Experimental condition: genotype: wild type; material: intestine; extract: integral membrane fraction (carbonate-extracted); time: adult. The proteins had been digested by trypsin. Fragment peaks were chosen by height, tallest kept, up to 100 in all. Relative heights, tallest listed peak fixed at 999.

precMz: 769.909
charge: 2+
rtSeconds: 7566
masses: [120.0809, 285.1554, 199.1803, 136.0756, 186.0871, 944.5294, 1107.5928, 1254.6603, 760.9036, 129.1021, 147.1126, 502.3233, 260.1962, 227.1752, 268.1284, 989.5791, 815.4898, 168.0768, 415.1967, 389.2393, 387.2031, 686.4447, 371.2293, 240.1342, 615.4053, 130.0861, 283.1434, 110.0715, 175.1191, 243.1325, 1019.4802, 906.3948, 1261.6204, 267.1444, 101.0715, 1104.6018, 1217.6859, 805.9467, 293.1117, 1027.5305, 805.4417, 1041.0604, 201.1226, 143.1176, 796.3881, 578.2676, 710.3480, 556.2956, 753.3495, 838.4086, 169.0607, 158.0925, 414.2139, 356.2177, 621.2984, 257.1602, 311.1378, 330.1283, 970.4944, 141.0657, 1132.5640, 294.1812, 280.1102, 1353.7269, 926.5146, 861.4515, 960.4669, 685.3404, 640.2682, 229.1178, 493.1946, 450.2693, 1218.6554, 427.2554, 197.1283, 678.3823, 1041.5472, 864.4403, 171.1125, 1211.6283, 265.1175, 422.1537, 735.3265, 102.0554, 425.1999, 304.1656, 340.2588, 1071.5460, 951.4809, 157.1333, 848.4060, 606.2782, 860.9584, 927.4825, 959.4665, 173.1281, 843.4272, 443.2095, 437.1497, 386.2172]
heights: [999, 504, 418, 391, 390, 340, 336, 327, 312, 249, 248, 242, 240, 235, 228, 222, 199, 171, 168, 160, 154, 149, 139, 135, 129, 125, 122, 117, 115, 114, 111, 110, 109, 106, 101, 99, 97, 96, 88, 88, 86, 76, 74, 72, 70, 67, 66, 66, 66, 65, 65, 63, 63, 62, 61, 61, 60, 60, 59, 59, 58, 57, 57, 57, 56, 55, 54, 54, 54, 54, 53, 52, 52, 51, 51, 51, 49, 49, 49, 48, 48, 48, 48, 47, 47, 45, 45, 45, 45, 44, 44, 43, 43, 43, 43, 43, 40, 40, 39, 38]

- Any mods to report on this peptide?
  No modification to report.

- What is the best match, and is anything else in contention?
  QGVFYEEAILELK
Posterior probability: 0.99

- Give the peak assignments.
  a1 (101.0715), immonium E (102.0554), immonium F (120.0809), y1-H2O (129.1021), y1-NH3 (130.0861), immonium Y (136.0756), y1 (147.1126), a2 (158.0925), b2-H2O (168.0768), b2-NH3 (169.0607), b2 (186.0871), internal IL-CO (199.1803), internal IL (227.1752), internal LE (243.1325), a3 (257.1602), y2 (260.1962), internal YE-CO (265.1175), b3-H2O (267.1444), b3-NH3 (268.1284), internal FY-CO (283.1434), b3 (285.1554), internal YE (293.1117), internal GVF (304.1656), internal FY (311.1378), internal EEA (330.1283), internal ILE (356.2177), y3-H2O (371.2293), y3 (389.2393), b4-H2O (414.2139), b4-NH3 (415.1967), internal YEE (422.1537), internal EAIL (427.2554), internal EEAI (443.2095), internal YEEA (493.1946), y4 (502.3233), y5 (615.4053), y6 (686.4447), precursor-H2O 2+ (760.9036), y7 (815.4898), b8-H2O (906.3948), y8-H2O (926.5146), y8 (944.5294), b9-H2O (1019.4802), y9 (1107.5928), b10-H2O (1132.5640), y10 (1254.6603), y11 (1353.7269)

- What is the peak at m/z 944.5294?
  The m/z 944.5294 peak is y8, meaning the last 8 residues (EEAILELK), charge 1+.